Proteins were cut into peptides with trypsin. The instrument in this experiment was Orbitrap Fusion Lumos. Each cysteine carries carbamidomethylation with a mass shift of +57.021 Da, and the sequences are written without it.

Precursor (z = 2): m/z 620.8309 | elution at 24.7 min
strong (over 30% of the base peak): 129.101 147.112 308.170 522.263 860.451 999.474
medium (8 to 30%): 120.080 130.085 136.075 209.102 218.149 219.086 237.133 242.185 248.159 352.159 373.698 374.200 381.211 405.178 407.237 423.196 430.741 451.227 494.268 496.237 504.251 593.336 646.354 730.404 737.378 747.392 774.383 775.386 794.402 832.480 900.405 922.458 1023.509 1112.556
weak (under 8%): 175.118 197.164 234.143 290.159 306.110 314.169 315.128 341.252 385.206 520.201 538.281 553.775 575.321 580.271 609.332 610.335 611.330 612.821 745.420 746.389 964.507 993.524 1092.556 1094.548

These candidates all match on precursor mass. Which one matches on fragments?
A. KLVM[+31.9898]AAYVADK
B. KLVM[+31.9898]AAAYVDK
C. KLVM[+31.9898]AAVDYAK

C, sequence KLVM[+31.9898]AAVDYAK. Ion types: b and y; matched: 10 for A, 10 for B and 16 for C.

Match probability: 0.90
Fragment assignments:
- y_1-H2O, 129.101
- y_1-NH3, 130.085
- imm. Y, 136.075
- y_1, 147.112
- y_2, 218.149
- b_2, 242.185
- internal M[+31.9898]AA, 306.110
- b_3, 341.252
- y_3, 381.211
- internal VM[+31.9898]AA, 405.178
- y_4, 496.237
- b_5, 575.321
- b_6, 646.354
- y_7, 737.378
- b_7, 745.420
- b_8, 860.451
- y_8, 900.405
- y_9, 999.474
- b_9, 1023.509
- b_10, 1094.548
- y_10, 1112.556